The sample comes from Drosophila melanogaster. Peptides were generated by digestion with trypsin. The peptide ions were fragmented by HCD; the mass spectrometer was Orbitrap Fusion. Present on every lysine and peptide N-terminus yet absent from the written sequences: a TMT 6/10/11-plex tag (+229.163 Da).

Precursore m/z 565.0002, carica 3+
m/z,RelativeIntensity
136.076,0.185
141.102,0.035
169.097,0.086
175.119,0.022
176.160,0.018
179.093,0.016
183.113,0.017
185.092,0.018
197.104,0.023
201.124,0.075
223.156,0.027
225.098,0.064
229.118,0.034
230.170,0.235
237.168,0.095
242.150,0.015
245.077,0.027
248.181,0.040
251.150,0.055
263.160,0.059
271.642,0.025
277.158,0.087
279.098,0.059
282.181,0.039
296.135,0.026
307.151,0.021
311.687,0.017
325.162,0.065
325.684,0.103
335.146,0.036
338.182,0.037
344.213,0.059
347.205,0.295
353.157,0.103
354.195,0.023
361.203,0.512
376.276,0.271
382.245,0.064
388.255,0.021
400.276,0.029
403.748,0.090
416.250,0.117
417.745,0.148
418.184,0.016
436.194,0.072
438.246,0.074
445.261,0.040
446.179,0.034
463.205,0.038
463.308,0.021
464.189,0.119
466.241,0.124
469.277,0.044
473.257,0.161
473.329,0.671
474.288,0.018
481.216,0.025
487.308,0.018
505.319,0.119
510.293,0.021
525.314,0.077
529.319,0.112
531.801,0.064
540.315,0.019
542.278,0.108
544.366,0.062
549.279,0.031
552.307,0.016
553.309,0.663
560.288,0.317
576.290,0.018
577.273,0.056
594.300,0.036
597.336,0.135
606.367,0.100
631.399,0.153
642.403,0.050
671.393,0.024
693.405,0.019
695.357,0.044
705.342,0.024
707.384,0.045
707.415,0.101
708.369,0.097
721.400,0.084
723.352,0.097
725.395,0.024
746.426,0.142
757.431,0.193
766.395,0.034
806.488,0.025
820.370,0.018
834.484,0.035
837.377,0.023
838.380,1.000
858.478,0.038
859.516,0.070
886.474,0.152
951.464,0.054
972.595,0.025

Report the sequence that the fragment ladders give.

At charge 3+, a precursor m/z of 565.0002 gives a neutral mass of 1691.979 Da.

The y series is read from the C-terminus and starts from water plus a proton (19.018):
y1 376.276: +357.258 = K(+229.16)
y2 473.329: +97.053 = P
y3 544.366: +71.037 = A
y4 631.399: +87.033 = S
y5 746.426: +115.027 = D
y6 859.516: +113.090 = L/I
y7 972.595: +113.079 = L/I
Beyond the last y ion, up to the whole peptide (MH+): 720.39 = residues not identified by this step

The b series goes from the N-terminus, and its starting value is a proton (1.007):
b1 416.250: +415.243 = W with the terminal +229.16
b2 553.309: +137.059 = H
b4 721.400: +168.091 = a gap (could be A + P, in either order)
b5 834.484: +113.084 = L/I

The steps fix WH(168.091 Da)LLDSAPK, where a mass stands for residues that they leave open. L = Leu or Ile.

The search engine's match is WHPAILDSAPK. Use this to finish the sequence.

168.091 = PA (calculated 168.090)
Total: 1691.976 Da calculated, 1691.979 Da from the precursor.

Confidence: 99%
Interpreted peaks: cleaved tag = 230.17, y2++ = 237.17, b2++ = 277.16, int. PAI = 282.18, b3++ = 325.68, b4++ = 361.20, y1 = 376.28, a1 = 388.26, b1 = 416.25, b5++ = 417.75, y2 = 473.33, b6++ = 474.29, int. PAILD = 510.29, a2 = 525.31, b7++ = 531.80, y3 = 544.37, b2 = 553.31, y4 = 631.40, a4 = 693.41, b4 = 721.40, y5 = 746.43, a5 = 806.49, b5 = 834.48, y6 = 859.52, y7 = 972.60